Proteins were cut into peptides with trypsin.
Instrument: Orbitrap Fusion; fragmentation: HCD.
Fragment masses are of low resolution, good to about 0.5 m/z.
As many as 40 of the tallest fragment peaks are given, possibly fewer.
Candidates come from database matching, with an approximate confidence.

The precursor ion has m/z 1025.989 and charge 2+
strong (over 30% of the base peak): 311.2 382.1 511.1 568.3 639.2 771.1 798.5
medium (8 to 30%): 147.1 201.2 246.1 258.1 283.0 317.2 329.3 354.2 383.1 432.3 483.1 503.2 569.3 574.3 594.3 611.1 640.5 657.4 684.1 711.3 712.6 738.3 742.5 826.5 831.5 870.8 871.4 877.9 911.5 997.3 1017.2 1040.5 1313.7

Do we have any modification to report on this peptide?
Yes, the peptide has cyclisation to pyroglutamate on the N-terminus.

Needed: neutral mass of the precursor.
2049.963 Da, i.e. (m/z − 1.00728) × 2.

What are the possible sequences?
[Gln->pyro-Glu]-QGAAAEGAVSGEELSHAADAVK (very strong, 99%)

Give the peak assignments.
147.1	y1
246.1	y2
283.0	a4
311.2	b4
317.2	y3
354.2	a5
382.1	b5
383.1	b5 13C
432.3	y4
483.1	a6
503.2	y5
511.1	b6
568.3	b7
569.3	b7 13C
574.3	y6
639.2	b8
657.4	y13++
711.3	y7
738.3	b9
742.5	y15++
771.1	y16++
798.5	y8
826.5	y17-H2O++
871.4	y18++
911.5	y9
1017.2	parent-H2O++
1040.5	y10
1313.7	y13

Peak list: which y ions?
y1, y2, y3, y4, y5, y6, y7, y8, y9, y10, y13, y15, y16 and y18.

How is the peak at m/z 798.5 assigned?
m/z 798.5 is assigned as y8, that is, the last 8 residues (SHAADAVK), charge 1+.